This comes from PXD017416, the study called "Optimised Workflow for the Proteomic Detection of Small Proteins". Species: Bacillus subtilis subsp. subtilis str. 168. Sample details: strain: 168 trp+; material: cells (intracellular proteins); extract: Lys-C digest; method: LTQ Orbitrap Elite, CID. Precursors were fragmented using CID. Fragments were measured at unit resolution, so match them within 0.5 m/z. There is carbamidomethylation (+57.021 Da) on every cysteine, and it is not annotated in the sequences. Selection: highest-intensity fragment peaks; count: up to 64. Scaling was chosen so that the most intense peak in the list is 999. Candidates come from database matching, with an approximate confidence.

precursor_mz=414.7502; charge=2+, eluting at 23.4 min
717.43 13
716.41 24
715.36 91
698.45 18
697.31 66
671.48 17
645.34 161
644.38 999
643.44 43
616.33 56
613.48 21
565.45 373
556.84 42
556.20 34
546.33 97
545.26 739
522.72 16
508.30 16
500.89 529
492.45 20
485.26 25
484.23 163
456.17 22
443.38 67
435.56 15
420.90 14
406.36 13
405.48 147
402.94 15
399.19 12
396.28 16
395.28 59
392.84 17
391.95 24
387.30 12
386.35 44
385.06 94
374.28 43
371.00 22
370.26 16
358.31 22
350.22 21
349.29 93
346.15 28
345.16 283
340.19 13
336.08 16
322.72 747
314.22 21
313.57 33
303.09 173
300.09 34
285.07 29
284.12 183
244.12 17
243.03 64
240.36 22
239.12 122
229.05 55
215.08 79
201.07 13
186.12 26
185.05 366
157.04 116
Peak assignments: 157.04 -> a2 | 185.05 -> b2 | 284.12 -> b3 | 322.72 -> y6^2+ | 345.16 -> y3 | 349.29 -> b7^2+ or y7-18^2+ | 358.31 -> y7^2+ | 405.48 -> precursor-18^2+ | 484.23 -> b5 | 485.26 -> b5 isotope | 545.26 -> y5 | 546.33 -> y5 isotope | 644.38 -> y6 | 645.34 -> y6 isotope | 715.36 -> y7 | 716.41 -> y7 isotope
Proposed sequence: LAVEAGRL, probability 98%
Chemical formula: C36H65N11O11
Precursor error: -0.8 ppm
Explained intensity: 63%
Specificity: one end was not made by the enzyme
Stretches of unproven order: E4-A5, G6-L8